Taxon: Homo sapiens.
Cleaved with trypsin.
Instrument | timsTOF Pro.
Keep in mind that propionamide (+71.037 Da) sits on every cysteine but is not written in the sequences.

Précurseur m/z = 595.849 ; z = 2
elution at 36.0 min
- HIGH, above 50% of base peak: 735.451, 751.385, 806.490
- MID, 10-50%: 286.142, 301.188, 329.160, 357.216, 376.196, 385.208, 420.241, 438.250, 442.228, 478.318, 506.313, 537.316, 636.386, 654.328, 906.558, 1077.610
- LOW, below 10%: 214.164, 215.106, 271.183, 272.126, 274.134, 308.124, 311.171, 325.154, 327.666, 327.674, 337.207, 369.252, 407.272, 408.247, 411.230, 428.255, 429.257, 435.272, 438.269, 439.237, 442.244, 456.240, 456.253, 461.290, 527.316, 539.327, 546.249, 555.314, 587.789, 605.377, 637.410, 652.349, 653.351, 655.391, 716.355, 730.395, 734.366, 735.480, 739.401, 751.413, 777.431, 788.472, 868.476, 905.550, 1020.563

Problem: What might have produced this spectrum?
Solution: LGDVAVVVHPGK - 99%

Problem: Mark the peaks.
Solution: int GDV (272.13), b3 (286.14), y3 (301.19), a4 (357.22), int VAVV (369.25), b4 (385.21), int VVVH (435.27), y4 (438.25), b5 (456.24), a6 (527.32), y5 (537.32), b6 (555.31), y6 (636.39), y7 (735.45), y8 (806.49), y9 (905.55), y9 iso1 (906.56), y11 (1077.61)